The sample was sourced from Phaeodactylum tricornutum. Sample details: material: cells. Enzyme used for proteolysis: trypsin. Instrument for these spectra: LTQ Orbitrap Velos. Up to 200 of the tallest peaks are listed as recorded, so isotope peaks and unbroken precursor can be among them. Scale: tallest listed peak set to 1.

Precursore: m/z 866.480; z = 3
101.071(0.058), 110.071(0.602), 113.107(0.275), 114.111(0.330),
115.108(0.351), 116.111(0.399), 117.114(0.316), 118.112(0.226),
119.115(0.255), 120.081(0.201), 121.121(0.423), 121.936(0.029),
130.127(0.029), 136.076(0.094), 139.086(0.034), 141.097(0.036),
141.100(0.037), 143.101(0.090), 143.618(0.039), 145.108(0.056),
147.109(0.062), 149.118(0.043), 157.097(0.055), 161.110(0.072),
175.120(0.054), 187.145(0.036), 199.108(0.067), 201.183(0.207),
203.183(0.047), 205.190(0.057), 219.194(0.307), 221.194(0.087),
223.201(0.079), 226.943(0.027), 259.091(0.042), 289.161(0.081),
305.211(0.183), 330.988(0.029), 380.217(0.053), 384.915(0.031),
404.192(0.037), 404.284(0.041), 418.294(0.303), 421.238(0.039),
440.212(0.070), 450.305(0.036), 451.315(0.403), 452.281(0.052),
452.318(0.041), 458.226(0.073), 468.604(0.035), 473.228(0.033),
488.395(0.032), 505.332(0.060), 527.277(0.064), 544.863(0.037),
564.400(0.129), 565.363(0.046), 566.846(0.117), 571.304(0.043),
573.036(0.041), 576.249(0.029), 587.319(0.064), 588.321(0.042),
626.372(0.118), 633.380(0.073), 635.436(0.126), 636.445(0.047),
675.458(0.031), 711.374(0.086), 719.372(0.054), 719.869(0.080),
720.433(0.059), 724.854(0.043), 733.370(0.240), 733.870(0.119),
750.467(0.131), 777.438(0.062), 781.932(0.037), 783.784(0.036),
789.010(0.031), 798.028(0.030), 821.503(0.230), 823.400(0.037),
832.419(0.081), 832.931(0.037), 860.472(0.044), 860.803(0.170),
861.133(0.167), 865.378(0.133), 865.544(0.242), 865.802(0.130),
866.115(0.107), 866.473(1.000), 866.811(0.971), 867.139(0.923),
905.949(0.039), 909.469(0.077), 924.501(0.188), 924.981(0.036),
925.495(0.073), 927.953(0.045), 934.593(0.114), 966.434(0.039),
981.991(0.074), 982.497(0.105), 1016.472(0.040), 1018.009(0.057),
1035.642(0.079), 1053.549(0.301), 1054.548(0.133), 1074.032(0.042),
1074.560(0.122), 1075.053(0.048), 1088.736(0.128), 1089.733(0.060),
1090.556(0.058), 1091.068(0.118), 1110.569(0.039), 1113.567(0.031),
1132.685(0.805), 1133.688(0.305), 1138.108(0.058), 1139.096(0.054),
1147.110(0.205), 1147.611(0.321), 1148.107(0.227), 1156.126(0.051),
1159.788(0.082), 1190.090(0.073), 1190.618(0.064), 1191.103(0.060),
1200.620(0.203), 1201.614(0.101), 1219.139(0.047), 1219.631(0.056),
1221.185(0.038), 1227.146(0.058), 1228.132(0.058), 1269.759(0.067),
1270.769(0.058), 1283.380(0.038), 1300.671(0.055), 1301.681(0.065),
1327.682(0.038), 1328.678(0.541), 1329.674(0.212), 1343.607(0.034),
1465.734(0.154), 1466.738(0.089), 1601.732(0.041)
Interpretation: [+304.2054]-LSQSGFEFQHPTIADALK[+304.2054]
Confidence: almost certain, 99%
Elemental formula: C104[13C]14H185N29[15N]2O34; Calculated mass: 2596.4111 Da; Share of listed intensity explained: 66%; Protein match: DUF1731 domain-containing protein (PTTT1_LOCUS2606, A0A8J9TD36); Position in protein: 234-251; Protein's organism: Phaeodactylum tricornutum; Neutral mass: 2596.418 Da; Residues the ladder does not order: S4-G5
Matched peaks: precursor 3+ 866.473, precursor 3+ iso1 866.811, precursor 3+ iso2 867.139, y8 1132.685, imm(H) 110.071, b9 1328.678, tag reporter 121.121, y1 451.315, tag reporter 116.111, tag reporter 115.108, tag reporter 114.111, tag reporter 117.114, y8 iso1 1133.688, b1 418.294, b7 1053.549, tag reporter 113.107, tag reporter 119.115, b10 2+ 733.370, y5 821.503, tag reporter 118.112, b9 iso1 1329.674, b8 1200.620, b6 924.501, cleaved tag 305.211, precursor-NH3 3+ 860.803, precursor-NH3 3+ iso1 861.133, b10 1465.734, b7 iso1 1054.548, y4 750.467, y2 564.400, y3 635.436, b10 2+ iso1 733.870, y9-H2O 2+ 626.372, y8 2+ 566.846, y6 934.593, b15 2+ iso1 982.497, b8 iso1 1201.614, b10 iso1 1466.738, b12 2+ 832.419, y7 1035.642, b15 2+ 981.991, b3 633.380, y9 1269.759, internal-PT 199.108, b5 777.438, b2 505.332, y17 2+ 1090.556, imm(Q) 101.071, y9 iso1 1270.769, y3 iso1 636.445, precursor-H2O 3+ 860.472, b10-NH3 2+ 724.854, y1 iso1 452.318, b12-H2O 2+ 823.400